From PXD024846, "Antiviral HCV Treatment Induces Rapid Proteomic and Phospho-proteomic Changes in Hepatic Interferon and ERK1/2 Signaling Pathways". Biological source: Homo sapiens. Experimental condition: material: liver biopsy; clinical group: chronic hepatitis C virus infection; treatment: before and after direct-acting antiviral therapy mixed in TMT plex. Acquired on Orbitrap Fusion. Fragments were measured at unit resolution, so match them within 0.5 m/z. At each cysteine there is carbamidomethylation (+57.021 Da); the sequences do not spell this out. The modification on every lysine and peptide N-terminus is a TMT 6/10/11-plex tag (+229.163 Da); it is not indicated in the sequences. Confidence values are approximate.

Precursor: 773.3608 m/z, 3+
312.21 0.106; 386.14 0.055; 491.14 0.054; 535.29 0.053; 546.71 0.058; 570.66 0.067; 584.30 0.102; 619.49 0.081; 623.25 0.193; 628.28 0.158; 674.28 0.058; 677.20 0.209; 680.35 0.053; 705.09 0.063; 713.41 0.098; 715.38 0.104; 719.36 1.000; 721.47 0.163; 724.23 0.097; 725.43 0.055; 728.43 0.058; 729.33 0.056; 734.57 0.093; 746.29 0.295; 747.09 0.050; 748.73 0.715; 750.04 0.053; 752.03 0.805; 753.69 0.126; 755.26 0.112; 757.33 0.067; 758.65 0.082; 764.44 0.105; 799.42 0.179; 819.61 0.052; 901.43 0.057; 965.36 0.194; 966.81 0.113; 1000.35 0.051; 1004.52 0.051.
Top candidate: no confident match
Neutral mass: 2317.061 Da